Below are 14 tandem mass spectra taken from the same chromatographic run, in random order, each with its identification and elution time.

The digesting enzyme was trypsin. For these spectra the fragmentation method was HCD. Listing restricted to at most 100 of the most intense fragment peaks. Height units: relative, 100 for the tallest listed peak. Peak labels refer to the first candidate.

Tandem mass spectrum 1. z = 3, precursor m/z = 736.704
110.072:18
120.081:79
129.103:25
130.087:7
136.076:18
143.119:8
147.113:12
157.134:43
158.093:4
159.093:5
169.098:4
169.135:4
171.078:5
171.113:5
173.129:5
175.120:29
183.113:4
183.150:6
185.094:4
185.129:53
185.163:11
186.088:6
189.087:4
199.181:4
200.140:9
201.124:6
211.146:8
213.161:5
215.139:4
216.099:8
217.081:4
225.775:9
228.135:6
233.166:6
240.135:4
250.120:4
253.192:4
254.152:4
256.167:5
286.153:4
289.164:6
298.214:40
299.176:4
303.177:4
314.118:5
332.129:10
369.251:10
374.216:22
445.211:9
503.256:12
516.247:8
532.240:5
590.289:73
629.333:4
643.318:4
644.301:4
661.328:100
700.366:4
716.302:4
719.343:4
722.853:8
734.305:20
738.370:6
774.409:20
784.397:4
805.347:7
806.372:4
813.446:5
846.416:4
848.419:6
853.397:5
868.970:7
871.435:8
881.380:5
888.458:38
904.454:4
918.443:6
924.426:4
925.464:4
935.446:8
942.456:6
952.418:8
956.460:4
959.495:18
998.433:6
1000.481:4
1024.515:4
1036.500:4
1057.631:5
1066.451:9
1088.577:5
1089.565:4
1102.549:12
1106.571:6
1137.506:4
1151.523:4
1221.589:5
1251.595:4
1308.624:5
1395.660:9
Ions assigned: y(6) (661.328) | F immonium (120.081) | y(5) (590.289) | b(2) (185.129) | a(2) (157.134) | b(3) (298.214) | y(8) (888.458) | y(1) (175.120) | y(3) (374.216) | y(7) (774.409) | y(9) (959.495) | b(11) (1102.549) | y(4) (503.256) | PSM[+15.9949] internal (332.129) | b(4) (369.251) | y(13) (1395.660) | NL-CO internal (200.140) | PSM[+15.9949]L internal (445.211) | y(8)-NH3 (871.435) | NL internal (228.135) | AN internal (186.088) | y(10) (1106.571) | LS internal (201.124) | LS-CO internal (173.129) | PSM[+15.9949]-H2O internal (314.118) | y(12) (1308.624) | y(11) (1221.589) | SE-CO internal (189.087) | LS-H2O internal (183.113) | y(6)-H2O (643.318) | y(2) (303.177) | y(2)-NH3 (286.153) | y(1)-NH3 (158.093) | AP internal (169.098) | b(7) (700.366) | y(6)-NH3 (644.301) | PS internal (185.094) | SE internal (217.081)
Suggested sequence: AIIAPSM[+15.9949]LSSDFANLASEAQR - 0.99
Elution time: 60.7 minutes

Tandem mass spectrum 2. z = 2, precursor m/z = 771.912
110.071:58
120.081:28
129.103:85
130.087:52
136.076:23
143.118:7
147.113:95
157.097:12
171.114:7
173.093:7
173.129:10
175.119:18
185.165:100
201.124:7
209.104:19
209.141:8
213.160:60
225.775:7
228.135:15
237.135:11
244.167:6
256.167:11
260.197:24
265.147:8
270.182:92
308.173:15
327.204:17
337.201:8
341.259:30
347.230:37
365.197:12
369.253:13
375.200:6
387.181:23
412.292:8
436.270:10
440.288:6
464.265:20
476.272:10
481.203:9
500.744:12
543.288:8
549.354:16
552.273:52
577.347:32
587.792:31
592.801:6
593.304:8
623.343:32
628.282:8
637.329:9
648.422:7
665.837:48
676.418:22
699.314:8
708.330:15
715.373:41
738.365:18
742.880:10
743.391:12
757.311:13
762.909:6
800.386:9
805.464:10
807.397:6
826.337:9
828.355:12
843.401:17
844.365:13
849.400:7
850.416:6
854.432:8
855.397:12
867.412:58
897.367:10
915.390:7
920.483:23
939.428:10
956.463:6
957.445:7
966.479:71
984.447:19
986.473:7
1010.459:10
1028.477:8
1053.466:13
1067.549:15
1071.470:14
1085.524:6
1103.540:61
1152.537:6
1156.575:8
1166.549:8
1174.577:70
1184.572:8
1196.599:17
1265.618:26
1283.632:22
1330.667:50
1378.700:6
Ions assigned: a(2) (185.165) | y(1) (147.113) | b(3) (270.182) | y(1)-H2O (129.103) | y(8) (966.479) | y(10) (1174.577) | y(9) (1103.540) | b(2) (213.160) | y(7) (867.412) | H immonium (110.071) | y(9)^2 (552.273) | y(1)-NH3 (130.087) | y(12) (1330.667) | y(12)^2 (665.837) | y(13)^2 (715.373) | y(3) (347.230) | b(6) (577.347) | y(5) (623.343) | y(10)^2 (587.792) | F immonium (120.081) | b(12)-H2O (1265.618) | y(2) (260.197) | b(9) (920.483) | b(7) (676.418) | b(12) (1283.632) | AH internal (209.104) | y(6) (738.365) | VGVA internal (327.204) | b(11) (1196.599) | a(6) (549.354) | b(10) (1067.549) | VAH internal (308.173) | GVA internal (228.135) | b(4) (369.253) | GVAH internal (365.197) | VG internal (157.097) | HV internal (237.135) | VGV internal (256.167) | b(8) (805.464) | y(4) (476.272) | SI-CO internal (173.129) | HVED internal (481.203) | y(11)^2 (637.329) | a(5) (412.292) | y(10)-H2O (1156.575) | HV-CO internal (209.141) | a(7) (648.422) | SI internal (201.124) | VA-CO internal (143.118) | y(7)-H2O (849.400) | VA internal (171.114) | b(5) (440.288) | y(9)-H2O (1085.524) | prec-H2O^2 (762.909) | b(13)-H2O (1378.700)
Suggested sequence: IVGVAHVEDFESIK - 0.99
Elution time: 39.2 minutes

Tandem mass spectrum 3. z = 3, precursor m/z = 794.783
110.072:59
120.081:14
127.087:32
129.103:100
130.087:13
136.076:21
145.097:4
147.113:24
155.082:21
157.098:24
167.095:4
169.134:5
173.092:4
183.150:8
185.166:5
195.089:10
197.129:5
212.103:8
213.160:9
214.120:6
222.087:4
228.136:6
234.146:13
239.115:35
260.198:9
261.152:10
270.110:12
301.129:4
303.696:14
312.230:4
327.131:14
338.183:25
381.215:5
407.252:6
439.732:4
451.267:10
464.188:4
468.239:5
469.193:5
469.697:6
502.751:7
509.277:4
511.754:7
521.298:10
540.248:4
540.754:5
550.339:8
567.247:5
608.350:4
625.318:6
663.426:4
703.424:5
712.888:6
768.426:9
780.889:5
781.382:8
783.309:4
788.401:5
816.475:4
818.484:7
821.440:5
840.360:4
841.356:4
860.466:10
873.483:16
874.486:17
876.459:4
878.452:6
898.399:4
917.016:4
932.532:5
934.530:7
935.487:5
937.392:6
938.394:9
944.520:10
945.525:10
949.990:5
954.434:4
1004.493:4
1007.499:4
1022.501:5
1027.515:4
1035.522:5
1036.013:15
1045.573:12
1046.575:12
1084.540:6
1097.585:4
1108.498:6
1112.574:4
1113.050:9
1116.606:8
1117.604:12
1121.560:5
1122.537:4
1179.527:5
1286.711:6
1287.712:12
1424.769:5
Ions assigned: y(1)-H2O (129.103) | H immonium (110.072) | b(2) (239.115) | b(3) (338.183) | y(1) (147.113) | F immonium (120.081) | y(2) (234.146) | y(1)-NH3 (130.087) | b(4) (451.267) | y(16)^2 (860.466) | y(14)^2 (768.426) | b(5) (550.339) | y(7) (818.484) | y(8) (932.532) | y(3) (381.215) | y(6)-H2O (703.424) | y(17)^2 (917.016) | y(4) (509.277) | y(5) (608.350) | VLV internal (312.230) | b(6) (663.426)
Suggested sequence: THVLVLPSPAQGHINPIVQFSK - 0.99
Likely interfering peptide: GVGPGDFYYHGLATAGNTNNLIK/3 at m/z 793.73, with b(2) (157.098) | b(3) (214.120) | y(2) (260.198) | y(8) (873.483) | y(9) (944.520) | y(10) (1045.573) | y(11) (1116.606) | y(13) (1286.711)
Elution time: 47.9 minutes

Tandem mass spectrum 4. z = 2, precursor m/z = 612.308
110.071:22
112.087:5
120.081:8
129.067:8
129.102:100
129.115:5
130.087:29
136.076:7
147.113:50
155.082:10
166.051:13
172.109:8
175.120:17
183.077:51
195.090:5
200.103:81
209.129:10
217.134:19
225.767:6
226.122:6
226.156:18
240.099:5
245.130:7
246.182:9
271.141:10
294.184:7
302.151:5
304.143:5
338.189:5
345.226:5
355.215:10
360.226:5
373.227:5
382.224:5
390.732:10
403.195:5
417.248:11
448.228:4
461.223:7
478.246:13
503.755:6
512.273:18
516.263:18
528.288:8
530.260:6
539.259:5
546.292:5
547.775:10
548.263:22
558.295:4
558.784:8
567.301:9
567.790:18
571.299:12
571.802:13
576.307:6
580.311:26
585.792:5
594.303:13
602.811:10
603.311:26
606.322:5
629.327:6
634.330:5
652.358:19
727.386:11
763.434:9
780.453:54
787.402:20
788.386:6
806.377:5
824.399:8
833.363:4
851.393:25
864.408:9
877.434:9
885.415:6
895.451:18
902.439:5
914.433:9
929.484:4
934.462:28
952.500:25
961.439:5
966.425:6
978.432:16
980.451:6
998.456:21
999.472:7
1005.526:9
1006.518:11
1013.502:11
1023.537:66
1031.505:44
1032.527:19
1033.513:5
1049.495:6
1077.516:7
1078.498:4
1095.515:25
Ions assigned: y(1)-H2O (129.102) | y(1) (147.113) | y(1)-NH3 (130.087) | y(9)-CH4SO (934.462) | prec-CH4SO^2 (580.311) | prec-H2O^2 (603.311) | y(10) (1095.515) | y(8) (851.393) | y(10)^2 (548.263) | y(9) (998.456) | y(8)-CH4SO (787.402) | y(10)-CH4SO^2 (516.263) | b(2) (226.156) | b(9) (978.432) | y(4) (417.248) | b(3)-H2O (355.215) | GNV internal (271.141) | b(2)-NH3 (209.129) | b(8) (864.408) | y(2) (246.182) | y(5)-H2O (528.288) | F immonium (120.081) | b(10) (1077.516) | b(10)-H2O^2 (530.260) | y(6)-CH4SO (629.327) | y(9)-H2O (980.451) | a(3) (345.226) | PFG internal (302.151) | y(5) (546.292) | b(3) (373.227) | b(10)^2 (539.259) | y(3) (360.226) | y(10)-NH3 (1078.498)
Suggested sequence: KPFGTM[+15.9949]EGNVK - 0.99
Elution time: 13.8 minutes

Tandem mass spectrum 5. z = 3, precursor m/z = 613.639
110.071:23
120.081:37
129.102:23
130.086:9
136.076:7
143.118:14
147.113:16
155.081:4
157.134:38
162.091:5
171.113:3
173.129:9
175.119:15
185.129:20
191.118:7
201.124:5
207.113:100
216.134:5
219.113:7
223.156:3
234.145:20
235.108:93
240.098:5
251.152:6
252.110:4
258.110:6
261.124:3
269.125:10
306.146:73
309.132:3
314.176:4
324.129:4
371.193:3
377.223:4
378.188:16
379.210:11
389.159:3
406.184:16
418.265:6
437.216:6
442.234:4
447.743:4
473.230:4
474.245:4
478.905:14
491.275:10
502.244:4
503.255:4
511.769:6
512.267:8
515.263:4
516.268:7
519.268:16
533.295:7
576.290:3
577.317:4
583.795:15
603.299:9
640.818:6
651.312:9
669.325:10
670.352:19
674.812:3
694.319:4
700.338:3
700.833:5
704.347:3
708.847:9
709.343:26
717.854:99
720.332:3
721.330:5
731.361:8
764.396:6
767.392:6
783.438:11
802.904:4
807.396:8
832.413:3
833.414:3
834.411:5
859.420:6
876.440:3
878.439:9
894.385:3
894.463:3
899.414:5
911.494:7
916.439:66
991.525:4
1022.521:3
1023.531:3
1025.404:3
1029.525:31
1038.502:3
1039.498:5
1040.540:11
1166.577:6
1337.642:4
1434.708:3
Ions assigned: a(2) (207.113) | y(13)^2 (717.854) | b(2) (235.108) | b(3) (306.146) | y(8) (916.439) | F immonium (120.081) | y(9) (1029.525) | y(13)-NH3^2 (709.343) | H immonium (110.071) | PGNHL internal (519.268) | PGNH internal (406.184) | y(1) (175.119) | y(10)^2 (583.795) | AV-CO internal (143.118) | y(3) (379.210) | y(12)^2 (669.325) | PGN internal (269.125) | y(13)-H2O^2 (708.847) | y(5) (603.299) | y(6) (731.361) | FA internal (219.113) | y(4) (516.268) | FA-CO internal (191.118) | y(7) (859.420) | y(14)^2 (767.392) | y(11)^2 (640.818) | y(10) (1166.577) | HL internal (251.152) | y(8)-NH3 (899.414) | y(12) (1337.642) | PG internal (155.081) | y(15)^2 (802.904) | NH internal (252.110) | y(9)^2 (515.263) | PGNHLG internal (576.290) | AV internal (171.113) | HL-CO internal (223.156) | GNH internal (309.132) | y(16)^2 (876.440) | y(13) (1434.708)
Suggested sequence: SFAVPGNHLGQQSHGFR - 0.99
Likely interfering peptide: ALEQLHDAISK/2 at m/z 612.83, with y(1) (147.113) | b(2) (185.129) | y(2) (234.145) | y(4) (418.265) | b(4) (442.234) | y(5) (533.295) | y(6) (670.352) | y(7) (783.438) | b(7) (807.396) | b(8) (878.439) | y(8) (911.494) | b(9) (991.525) | y(9) (1040.540)
Elution time: 25.6 minutes

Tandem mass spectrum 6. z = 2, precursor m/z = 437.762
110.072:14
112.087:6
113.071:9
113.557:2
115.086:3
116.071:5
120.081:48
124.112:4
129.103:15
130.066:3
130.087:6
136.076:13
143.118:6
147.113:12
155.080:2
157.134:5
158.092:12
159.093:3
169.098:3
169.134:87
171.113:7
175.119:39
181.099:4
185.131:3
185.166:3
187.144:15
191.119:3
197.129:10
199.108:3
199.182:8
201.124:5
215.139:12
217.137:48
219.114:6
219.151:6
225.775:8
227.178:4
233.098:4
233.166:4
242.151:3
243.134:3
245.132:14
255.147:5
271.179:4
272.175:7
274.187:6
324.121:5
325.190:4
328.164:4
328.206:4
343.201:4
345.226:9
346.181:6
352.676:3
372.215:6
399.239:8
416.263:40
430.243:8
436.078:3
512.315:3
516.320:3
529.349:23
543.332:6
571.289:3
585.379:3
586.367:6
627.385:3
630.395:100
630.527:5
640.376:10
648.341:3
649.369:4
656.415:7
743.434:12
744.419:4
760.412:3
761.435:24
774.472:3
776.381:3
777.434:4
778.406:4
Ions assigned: y(6) (630.395) | a(2) (217.137) | y(4) (416.263) | y(1) (175.119) | y(7) (761.435) | y(5) (529.349) | TL-CO internal (187.144) | b(2) (245.132) | y(1)-NH3 (158.092) | TL internal (215.139) | TL-H2O internal (197.129) | y(3) (345.226) | y(4)-NH3 (399.239) | GL internal (171.113) | b(3) (346.181) | GL-CO internal (143.118) | R-NH3 immonium (112.087) | y(7)-H2O^2 (372.215) | LA-CO internal (157.134) | MT internal (233.098) | y(2)-NH3 (271.179) | TLAG internal (343.201) | LAG internal (242.151) | y(5)-NH3 (512.315) | LA internal (185.131)
Suggested sequence: LMTLAGLR - 0.99
Elution time: 39.2 minutes

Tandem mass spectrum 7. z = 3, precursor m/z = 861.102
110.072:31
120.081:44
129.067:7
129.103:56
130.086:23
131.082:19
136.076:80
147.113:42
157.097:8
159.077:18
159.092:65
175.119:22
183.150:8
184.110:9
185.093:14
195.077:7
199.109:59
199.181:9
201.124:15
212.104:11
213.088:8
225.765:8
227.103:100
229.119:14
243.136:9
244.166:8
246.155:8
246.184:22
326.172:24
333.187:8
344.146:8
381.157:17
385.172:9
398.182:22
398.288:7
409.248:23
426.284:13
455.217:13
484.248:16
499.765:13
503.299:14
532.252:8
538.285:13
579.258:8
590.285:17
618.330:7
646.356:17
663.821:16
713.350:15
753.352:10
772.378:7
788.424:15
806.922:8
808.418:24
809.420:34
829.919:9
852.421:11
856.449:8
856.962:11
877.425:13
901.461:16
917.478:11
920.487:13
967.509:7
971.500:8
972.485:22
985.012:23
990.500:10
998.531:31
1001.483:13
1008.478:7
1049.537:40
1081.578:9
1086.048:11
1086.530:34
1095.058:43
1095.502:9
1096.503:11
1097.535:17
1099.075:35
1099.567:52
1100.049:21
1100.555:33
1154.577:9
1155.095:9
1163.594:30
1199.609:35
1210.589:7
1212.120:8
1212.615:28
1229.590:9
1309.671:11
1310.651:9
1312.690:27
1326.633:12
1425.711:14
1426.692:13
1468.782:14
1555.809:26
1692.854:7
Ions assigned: Y immonium (136.076) | y(1)-H2O (129.103) | F immonium (120.081) | y(1) (147.113) | y(17)^2 (1049.537) | y(18)^2 (1099.075) | y(8) (998.531) | y(19)^2 (1163.594) | y(10) (1212.615) | PEV internal (326.172) | y(16)^2 (985.012) | y(3) (409.248) | y(1)-NH3 (130.086) | y(2) (246.184) | a(2) (131.082) | b(2) (159.077) | PSYLE internal (590.285) | y(7) (901.461) | b(5) (484.248) | PEVE internal (455.217) | y(8)^2 (499.765) | y(15)^2 (920.487) | y(4) (538.285) | y(11) (1309.671) | PSYLEY internal (753.352) | b(4) (385.172) | y(19)-H2O^2 (1154.577) | y(14)^2 (856.449) | y(20)^2 (1212.120) | y(13)^2 (806.922)
Suggested sequence: ASPEVEEQVRFPDVPSYLEYVK - 0.99
Elution time: 56.2 minutes

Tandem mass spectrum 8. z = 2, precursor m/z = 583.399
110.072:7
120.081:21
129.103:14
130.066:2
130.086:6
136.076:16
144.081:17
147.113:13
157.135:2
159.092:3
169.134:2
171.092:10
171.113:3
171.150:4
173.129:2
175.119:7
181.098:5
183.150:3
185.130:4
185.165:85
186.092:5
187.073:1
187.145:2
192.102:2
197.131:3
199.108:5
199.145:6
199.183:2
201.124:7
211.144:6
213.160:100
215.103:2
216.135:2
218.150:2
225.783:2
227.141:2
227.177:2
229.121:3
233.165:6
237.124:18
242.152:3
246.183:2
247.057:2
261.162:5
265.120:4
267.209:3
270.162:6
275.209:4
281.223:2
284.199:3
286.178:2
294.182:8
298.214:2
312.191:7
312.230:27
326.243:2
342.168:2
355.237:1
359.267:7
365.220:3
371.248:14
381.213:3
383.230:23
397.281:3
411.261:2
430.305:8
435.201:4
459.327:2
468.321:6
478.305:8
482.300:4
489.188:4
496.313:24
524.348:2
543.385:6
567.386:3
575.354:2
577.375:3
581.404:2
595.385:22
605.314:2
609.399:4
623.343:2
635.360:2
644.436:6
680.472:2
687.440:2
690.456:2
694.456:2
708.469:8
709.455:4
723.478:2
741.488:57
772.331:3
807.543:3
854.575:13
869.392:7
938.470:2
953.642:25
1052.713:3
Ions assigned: b(2) (213.160) | a(2) (185.165) | y(7) (741.488) | b(3) (312.230) | y(9) (953.642) | PTLAL internal (496.313) | PTLA internal (383.230) | PTLALV internal (595.385) | y(1)-H2O (129.103) | y(7)^2 (371.248) | y(8) (854.575) | y(1) (147.113) | LPT-H2O internal (294.182) | y(4) (430.305) | y(3) (359.267) | LPT internal (312.191) | y(9)-H2O^2 (468.321) | y(1)-NH3 (130.086) | VV internal (199.145) | y(6) (644.436) | LP internal (211.144) | y(5) (543.385) | PT internal (199.108) | PT-H2O internal (181.098) | LA internal (185.130) | VV-CO internal (171.150) | LALV internal (397.281) | PT-CO internal (171.113) | y(10) (1052.713) | LP-CO internal (183.150) | ALV internal (284.199) | b(8) (807.543) | LAL internal (298.214) | y(2) (246.183) | y(7)-H2O (723.478) | TLA internal (286.178) | LA-CO internal (157.135) | VLPT internal (411.261)
Suggested sequence: IVVLPTLALVK - 0.99
Elution time: 59.6 minutes

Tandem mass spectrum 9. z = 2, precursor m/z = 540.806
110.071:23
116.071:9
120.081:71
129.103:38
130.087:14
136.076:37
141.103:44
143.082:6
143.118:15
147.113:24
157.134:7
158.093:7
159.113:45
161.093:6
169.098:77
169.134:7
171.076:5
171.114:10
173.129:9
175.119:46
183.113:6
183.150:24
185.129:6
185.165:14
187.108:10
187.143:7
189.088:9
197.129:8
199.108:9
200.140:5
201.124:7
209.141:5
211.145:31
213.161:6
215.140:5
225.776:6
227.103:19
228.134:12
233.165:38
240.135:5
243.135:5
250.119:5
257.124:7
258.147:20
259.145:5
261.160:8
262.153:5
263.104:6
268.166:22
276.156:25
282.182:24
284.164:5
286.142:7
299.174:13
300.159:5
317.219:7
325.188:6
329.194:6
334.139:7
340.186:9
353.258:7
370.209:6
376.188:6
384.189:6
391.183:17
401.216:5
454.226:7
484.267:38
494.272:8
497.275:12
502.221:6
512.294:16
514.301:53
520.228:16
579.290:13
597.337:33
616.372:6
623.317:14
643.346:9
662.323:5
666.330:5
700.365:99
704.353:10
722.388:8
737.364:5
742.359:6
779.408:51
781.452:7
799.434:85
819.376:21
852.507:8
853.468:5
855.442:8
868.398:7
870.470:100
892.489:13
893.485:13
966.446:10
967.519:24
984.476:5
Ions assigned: y(8) (870.470) | y(6) (700.365) | y(7) (799.434) | y(4) (514.301) | y(1) (175.119) | y(9)^2 (484.267) | b(2) (211.145) | b(3) (282.182) | a(2) (183.150) | y(9) (967.519) | PAV internal (268.166) | AVG internal (228.134) | y(4)-NH3 (497.275) | y(5) (643.346) | EPL internal (340.186) | VGE internal (286.142) | y(1)-NH3 (158.093) | PAVG internal (325.188)
Suggested sequence: LPAVGEPLER - 0.99
Elution time: 34.6 minutes

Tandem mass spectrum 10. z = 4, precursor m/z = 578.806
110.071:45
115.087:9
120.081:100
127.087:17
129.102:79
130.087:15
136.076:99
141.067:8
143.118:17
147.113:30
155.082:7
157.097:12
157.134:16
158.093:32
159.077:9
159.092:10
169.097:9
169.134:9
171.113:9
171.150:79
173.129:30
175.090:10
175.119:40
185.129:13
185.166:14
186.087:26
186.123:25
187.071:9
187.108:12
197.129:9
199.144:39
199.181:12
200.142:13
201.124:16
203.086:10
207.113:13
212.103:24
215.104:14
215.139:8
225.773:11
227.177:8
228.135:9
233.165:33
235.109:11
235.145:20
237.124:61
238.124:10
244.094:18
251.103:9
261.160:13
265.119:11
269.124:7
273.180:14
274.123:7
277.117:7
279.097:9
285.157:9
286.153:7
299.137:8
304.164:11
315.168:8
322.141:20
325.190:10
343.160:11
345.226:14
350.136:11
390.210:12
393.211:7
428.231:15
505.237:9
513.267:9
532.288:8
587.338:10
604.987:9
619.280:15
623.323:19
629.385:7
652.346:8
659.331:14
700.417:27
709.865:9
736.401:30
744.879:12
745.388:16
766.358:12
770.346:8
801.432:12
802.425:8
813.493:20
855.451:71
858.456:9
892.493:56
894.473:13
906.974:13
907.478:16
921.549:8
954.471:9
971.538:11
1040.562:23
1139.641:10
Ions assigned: F immonium (120.081) | Y immonium (136.076) | a(2) (171.150) | y(7) (855.451) | H immonium (110.071) | y(1) (175.119) | b(2) (199.144) | y(1)-NH3 (158.093) | y(9) (1040.562) | y(16)^2 M+1 (907.478) | y(7)^2 (428.231) | y(5) (659.331) | y(16)^2 (906.974) | y(14)^2 (801.432) | y(13)^2 (744.879) | y(2) (304.164) | ADY internal (350.136) | PNL internal (325.190) | y(10) (1139.641) | y(16)^3 (604.987) | y(15)^2 (858.456) | SPN internal (299.137) | y(2)-H2O (286.153)
Suggested sequence: VVVDSPNLADYVGKPVFHAER - 0.99
Elution time: 44.7 minutes

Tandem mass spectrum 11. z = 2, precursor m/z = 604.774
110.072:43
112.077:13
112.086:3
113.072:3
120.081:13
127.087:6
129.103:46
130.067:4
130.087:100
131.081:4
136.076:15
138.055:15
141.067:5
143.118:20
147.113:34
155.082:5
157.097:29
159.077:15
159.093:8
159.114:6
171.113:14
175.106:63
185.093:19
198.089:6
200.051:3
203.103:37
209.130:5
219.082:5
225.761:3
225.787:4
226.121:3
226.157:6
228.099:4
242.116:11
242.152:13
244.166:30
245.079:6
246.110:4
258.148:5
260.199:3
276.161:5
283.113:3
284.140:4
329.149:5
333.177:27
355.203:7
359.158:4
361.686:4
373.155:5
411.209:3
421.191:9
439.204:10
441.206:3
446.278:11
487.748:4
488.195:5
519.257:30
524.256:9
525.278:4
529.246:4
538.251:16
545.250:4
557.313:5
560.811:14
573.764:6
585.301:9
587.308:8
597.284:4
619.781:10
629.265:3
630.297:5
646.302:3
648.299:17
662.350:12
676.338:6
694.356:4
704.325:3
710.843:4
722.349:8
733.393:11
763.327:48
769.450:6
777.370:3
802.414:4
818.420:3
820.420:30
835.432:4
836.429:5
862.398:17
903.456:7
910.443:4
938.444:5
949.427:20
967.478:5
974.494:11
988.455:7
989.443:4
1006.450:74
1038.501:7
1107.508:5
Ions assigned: y(1)-NH3 (130.087) | y(9) (1006.450) | a(2) (175.106) | y(6) (763.327) | y(1)-H2O (129.103) | b(2) (203.103) | y(1) (147.113) | y(4) (519.257) | y(3) (333.177) | y(8) (949.427) | b(2)-H2O (185.093) | y(7) (862.398) | y(5) (648.299) | TG internal (159.077) | b(3)-H2O (242.116) | W immonium (159.093) | DE internal (245.079) | y(2)-H2O (258.148) | TG-H2O internal (141.067) | y(10) (1107.508) | b(4)-H2O (329.149) | GSVD internal (359.158) | TGS-H2O internal (228.099) | TGS internal (246.110) | TG-CO internal (131.081) | y(10)-H2O^2 (545.250)
Suggested sequence: TTGSVDEWGEK - 0.99
Elution time: 22.4 minutes

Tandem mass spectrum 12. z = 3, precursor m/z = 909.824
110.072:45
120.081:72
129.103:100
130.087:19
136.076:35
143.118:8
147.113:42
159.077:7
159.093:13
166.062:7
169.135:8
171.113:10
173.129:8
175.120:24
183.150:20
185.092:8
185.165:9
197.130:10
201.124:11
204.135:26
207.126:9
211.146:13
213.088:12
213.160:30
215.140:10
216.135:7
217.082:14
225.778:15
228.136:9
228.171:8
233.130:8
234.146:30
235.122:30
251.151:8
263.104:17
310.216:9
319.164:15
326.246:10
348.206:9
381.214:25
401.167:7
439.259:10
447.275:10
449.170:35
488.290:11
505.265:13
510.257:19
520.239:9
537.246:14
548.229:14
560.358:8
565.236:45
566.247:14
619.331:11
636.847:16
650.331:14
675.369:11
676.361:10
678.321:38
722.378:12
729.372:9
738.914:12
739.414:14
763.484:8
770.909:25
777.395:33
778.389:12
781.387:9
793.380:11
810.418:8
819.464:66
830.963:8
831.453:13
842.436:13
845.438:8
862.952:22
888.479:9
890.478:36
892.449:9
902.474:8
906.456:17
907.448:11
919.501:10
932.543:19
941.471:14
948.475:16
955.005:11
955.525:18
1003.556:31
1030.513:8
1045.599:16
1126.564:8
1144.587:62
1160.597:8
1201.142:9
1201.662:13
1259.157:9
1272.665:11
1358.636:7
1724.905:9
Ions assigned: y(1)-H2O (129.103) | F immonium (120.081) | y(7) (819.464) | H immonium (110.072) | b(5) (565.236) | y(1) (147.113) | b(6) (678.321) | b(8) (890.478) | b(7) (777.395) | b(9) (1003.556) | y(2) (234.146) | y(3) (381.214) | y(14)^2 (770.909) | y(16)^2 (862.952) | y(8) (932.543) | y(4) (510.257) | y(1)-NH3 (130.087) | y(14)-CH4SO^2 M+1 (739.414) | a(5) (537.246) | b(2) (217.082) | a(6) (650.331) | y(14)-CH4SO^2 (738.914) | b(18)^2 (955.005) | y(17)^2 (919.501) | PLVE internal (439.259) | IVI internal (326.246) | PHIV internal (447.275) | PHI internal (348.206) | y(16) (1724.905) | PLV internal (310.216) | y(16)-CH4SO^2 (830.963) | PHIVI internal (560.358) | y(2)-H2O (216.135)
Suggested sequence: SENPHIVILPSPGM[+15.9949]GHLIPLVEFSK - 0.99
Elution time: 56.7 minutes

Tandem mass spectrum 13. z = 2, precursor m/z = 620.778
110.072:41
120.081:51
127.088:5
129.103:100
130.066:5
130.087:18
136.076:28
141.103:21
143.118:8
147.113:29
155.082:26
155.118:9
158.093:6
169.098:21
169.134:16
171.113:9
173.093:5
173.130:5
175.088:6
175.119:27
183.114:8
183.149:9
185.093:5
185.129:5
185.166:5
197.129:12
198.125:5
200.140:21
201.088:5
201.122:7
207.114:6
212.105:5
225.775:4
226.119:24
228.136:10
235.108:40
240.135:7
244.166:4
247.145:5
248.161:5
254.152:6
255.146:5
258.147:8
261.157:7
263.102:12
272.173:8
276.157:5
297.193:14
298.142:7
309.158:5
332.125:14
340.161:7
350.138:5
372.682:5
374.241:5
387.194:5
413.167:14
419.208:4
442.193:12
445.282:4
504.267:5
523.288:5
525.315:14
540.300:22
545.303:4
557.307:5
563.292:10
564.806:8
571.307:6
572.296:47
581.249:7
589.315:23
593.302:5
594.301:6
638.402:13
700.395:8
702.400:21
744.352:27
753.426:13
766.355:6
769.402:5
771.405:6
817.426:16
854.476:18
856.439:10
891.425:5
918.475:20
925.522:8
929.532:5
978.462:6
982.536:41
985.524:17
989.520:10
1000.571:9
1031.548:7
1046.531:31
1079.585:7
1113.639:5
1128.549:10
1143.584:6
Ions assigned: y(1)-H2O (129.103) | F immonium (120.081) | a(2) (235.108) | y(1) (147.113) | y(6) (744.352) | y(1)-NH3 (130.087) | b(3)-H2O (332.125) | b(2) (263.102) | y(2)-H2O (258.147) | y(8) (978.462) | y(6)^2 (372.682) | y(7) (891.425) | y(2) (276.157) | y(3)-H2O (387.194) | b(3) (350.138)
Suggested sequence: DFSFPNQEEK - 0.99
Elution time: 36.5 minutes

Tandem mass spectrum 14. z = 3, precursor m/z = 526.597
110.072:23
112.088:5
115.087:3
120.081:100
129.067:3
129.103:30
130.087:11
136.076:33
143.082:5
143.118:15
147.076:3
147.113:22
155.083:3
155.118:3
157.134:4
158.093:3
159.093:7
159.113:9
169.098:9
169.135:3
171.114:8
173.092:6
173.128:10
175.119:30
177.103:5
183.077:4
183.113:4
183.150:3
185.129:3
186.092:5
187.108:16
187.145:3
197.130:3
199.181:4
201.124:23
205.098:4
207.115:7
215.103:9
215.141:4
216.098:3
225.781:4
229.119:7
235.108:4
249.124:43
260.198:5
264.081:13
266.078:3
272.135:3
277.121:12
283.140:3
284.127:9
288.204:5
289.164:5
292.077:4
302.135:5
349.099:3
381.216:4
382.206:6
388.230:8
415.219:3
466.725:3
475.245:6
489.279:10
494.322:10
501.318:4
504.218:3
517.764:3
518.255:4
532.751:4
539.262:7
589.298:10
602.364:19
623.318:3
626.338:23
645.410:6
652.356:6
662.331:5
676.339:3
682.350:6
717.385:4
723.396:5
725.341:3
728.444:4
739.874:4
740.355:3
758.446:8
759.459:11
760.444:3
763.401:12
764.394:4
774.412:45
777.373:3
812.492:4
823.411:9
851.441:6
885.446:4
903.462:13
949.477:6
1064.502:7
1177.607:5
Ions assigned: y(1) (175.119) | H immonium (110.072) | y(5) (626.338) | a(2) (187.108) | y(6) (763.401) | y(4) (489.279) | y(9)^2 (589.298) | b(2) (215.103) | b(3)-H2O (284.127) | y(8) (1064.502) | W immonium (159.093) | y(6)^2 (382.206) | y(7)^2 (475.245) | y(11)^2 (682.350) | y(7) (949.477) | R-NH3 immonium (112.088) | b(3) (302.135) | y(2) (288.204) | y(8)^2 (532.751) | y(1)-NH3 (158.093) | y(7)-NH3^2 (466.725) | DSVL internal (415.219)
Suggested sequence: VDSVLDWHHSNLR - 0.99
Likely interfering peptide: FEGDTLVNR/2 at m/z 525.76, with b(2) (277.121) | y(2) (289.164) | y(3) (388.230) | y(4) (501.318) | y(5) (602.364) | y(7) (774.412) | y(8) (903.462)
Elution time: 29.9 minutes